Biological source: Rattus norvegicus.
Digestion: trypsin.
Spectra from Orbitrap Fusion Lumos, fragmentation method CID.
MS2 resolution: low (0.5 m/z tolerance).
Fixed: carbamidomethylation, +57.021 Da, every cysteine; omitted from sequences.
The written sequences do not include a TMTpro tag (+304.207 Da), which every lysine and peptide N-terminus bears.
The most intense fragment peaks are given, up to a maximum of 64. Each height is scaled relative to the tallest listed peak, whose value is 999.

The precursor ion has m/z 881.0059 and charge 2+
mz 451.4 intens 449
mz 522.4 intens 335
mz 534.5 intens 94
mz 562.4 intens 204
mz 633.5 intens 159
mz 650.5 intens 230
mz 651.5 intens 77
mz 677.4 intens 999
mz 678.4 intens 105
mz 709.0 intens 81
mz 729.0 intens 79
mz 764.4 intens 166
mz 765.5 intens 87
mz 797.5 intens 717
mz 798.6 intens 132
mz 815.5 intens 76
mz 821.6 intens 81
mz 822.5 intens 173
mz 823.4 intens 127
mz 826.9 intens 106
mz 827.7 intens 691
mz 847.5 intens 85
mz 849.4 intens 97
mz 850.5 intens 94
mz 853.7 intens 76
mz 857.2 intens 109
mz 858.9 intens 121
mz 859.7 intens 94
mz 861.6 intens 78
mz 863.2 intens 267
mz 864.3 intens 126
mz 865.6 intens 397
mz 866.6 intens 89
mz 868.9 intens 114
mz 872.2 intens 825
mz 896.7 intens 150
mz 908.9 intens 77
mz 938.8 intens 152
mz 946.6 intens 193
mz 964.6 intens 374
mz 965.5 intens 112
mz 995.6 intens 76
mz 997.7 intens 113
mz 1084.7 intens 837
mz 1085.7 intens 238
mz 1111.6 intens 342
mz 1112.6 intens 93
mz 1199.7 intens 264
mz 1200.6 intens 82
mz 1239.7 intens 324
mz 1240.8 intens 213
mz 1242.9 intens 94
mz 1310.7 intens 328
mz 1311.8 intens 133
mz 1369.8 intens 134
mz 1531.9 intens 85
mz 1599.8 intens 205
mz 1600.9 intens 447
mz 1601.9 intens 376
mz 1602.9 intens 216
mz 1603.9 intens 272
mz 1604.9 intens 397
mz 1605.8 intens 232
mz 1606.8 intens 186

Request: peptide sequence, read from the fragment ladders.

Precursor: m/z 881.0059; charge: 2+; neutral mass: 1759.997 Da.

y series, reading in from the C-terminus, initial value water plus a proton (19.018):
y1 451.4: +432.4 = K(+304.21)
y2 522.4: +71.0 = A
y3 650.5: +128.1 = Q
y4 797.5: +147.0 = F
y5 896.7: +99.2 = V
y6 997.7: +101.0 = T
y7 1084.7: +87.0 = S
y8 1199.7: +115.0 = D
y10 1369.8: +170.1 = a gap that may be A + V, or G + L/I (this step gives no order)
Delta (MH+ - last y): 391.2 = S with the terminal +304.21

b ions in order from the N-terminus, measured from a proton (1.007):
b(n) 562.4: +561.4 = a gap that may be A + W, or C(+57.02) + P, or E + Q, or R + T, after taking off the terminal +304.21 (this step gives no order)
b(n) 677.4: +115.0 = D
b(n) 764.4: +87.0 = S
b(n) 865.6: +101.2 = T
b(n) 964.6: +99.0 = V
b(n) 1111.6: +147.0 = F
b(n) 1239.7: +128.1 = Q
b(n) 1310.7: +71.0 = A
End of the b ladder to MH+ - H2O: 432.3 = K(+304.21)

Together the steps give S[170.1 Da]DSTVFQAK, with each open stretch written as its mass.

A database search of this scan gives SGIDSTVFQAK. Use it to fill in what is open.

GI weighs 170.106, for the gap of 170.1.
Peptide mass: 1759.997 Da (calculated).

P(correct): 99%
Assigned peaks:
mz,ion
677.4,b4
1084.7,y7
872.2,parent-H2O++
797.5,y4
451.4,y1
865.6,b6
964.6,b7
1111.6,b8
522.4,y2
1310.7,b10
1239.7,b9
1199.7,y8
1085.7,y7 iso1
650.5,y3
1240.8,b9 iso1
562.4,b3
946.6,b7-H2O
764.4,b5
633.5,y3-NH3
896.7,y5
1369.8,y10
1311.8,b10 iso1
798.6,y4 iso1
997.7,y6
965.5,b7 iso1
678.4,b4 iso1
534.5,a3
1112.6,b8 iso1
866.6,b6 iso1
765.5,b5 iso1
847.5,b6-H2O
1200.6,y8 iso1
651.5,y3 iso1